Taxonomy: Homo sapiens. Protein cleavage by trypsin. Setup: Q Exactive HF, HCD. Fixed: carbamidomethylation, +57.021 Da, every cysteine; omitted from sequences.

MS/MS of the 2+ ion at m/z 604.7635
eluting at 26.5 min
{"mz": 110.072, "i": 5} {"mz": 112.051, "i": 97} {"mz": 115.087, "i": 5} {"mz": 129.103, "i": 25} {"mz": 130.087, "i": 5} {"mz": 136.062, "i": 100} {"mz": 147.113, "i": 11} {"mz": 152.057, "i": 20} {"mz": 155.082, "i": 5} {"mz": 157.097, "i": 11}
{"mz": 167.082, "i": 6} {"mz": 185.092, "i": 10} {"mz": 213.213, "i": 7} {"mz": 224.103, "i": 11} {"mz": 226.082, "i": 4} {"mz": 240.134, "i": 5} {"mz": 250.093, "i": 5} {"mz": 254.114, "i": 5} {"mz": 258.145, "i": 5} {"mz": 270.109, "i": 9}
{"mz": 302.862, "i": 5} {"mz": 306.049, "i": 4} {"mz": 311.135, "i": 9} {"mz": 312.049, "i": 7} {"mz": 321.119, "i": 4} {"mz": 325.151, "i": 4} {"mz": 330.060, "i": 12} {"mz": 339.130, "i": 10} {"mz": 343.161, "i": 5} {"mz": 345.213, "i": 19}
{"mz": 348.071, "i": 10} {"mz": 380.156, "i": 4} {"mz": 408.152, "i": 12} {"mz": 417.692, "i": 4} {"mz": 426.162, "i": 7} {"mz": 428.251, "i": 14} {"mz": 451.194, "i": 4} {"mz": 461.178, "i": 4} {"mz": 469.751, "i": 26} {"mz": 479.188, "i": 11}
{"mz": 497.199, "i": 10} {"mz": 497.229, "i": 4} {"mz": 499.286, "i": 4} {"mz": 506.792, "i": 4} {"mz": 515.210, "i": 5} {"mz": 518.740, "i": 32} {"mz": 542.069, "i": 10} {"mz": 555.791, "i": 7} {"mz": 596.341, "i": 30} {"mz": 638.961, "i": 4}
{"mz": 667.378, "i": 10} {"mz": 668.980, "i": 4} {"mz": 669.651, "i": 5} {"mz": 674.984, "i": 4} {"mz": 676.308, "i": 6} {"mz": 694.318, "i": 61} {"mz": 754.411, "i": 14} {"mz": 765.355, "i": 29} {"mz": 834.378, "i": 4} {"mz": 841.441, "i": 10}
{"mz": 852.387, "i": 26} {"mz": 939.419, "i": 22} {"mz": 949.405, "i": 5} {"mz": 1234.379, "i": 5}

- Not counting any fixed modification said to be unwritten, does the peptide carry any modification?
  Yes. Modification list: phosphorylation on T9.

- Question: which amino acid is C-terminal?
  Residue: lysine (K).

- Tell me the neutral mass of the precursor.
  The value is 1207.512 Da, the product of (m/z − 1.00728) and 2.

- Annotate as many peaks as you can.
  147.11 y1 +K, 345.21 y3 +PT, 694.32 y6 +PAT[Phospho], 765.36 y7 +A, 852.39 y8 +S, 939.42 y9 +S, 518.74 y10^2+ +P, 270.11 b3 +DGP, 515.21 b6 +SSA, 129.10 y1-18, 130.09 y1-17, 428.25 y4-98, 499.29 y5-98, 596.34 y6-98, 676.31 y6-18, 667.38 y7-98, 754.41 y8-98, 834.38 y8-18, 417.69 y8-18^2+, 841.44 y9-98, 469.75 y10-98^2+, 339.13 b4-18, 426.16 b5-18, 497.20 b6-18, 155.08 internal GP, 157.10 internal PS-28, 167.08 internal PS-18, 185.09 internal PS, 240.13 internal APA, 343.16 internal PSSA

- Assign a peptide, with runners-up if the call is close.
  {"DGPSSAPAT[Phospho]PTK": 0.99}

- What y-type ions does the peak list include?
  y1, y3, y6, y7, y8, y9 and y10.

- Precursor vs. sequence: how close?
  Against the calculated m/z of 604.7634, the error is +0.2 ppm.

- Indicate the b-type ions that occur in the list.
  b3 and b6.

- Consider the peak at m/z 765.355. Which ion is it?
  m/z 765.355 is due to y7, that is, the last 7 residues (APATPTK), charge 1+.